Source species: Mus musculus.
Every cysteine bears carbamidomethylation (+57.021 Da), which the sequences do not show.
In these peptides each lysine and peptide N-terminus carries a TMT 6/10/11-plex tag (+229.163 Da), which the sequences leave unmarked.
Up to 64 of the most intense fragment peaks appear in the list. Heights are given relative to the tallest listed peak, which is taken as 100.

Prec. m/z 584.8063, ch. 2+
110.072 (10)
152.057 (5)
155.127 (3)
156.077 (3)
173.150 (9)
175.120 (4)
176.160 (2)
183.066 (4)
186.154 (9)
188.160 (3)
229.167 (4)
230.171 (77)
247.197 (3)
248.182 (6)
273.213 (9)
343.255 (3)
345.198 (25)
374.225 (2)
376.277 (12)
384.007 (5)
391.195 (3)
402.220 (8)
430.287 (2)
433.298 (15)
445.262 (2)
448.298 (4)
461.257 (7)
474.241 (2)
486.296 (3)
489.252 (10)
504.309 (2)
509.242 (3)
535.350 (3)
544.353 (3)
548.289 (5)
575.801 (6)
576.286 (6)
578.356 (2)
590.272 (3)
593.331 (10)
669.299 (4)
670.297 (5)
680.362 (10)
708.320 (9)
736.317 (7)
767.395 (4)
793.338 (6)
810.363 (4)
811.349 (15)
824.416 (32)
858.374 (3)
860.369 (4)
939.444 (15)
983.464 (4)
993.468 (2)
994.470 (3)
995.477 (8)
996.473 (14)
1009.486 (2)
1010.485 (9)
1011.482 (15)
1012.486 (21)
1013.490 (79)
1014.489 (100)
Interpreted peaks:
376.277 y1 +K
433.298 y2 +G
593.331 y3 +C
680.362 y4 +S
767.395 y5 +S
824.416 y6 +G
345.198 b1 +N(deam)
402.220 b2 +G
489.252 b3 +S
576.286 b4 +S
736.317 b5 +C
793.338 b6 +G
374.225 a2
461.257 a3
548.289 a4
708.320 a5
575.801 parent-H2O++
230.171 intact tag
Sequences that fit: {"N(deam)GSSCGK": 0.99}
Share of listed intensity explained: 37%
Bond coverage: 6 of 6
Source protein: Lysosome-associated membrane glycoprotein 1 (Lamp1, P11438)
Position in protein: 70-76
Measured neutral mass: 1167.598 Da
Order not shown by the fragments: none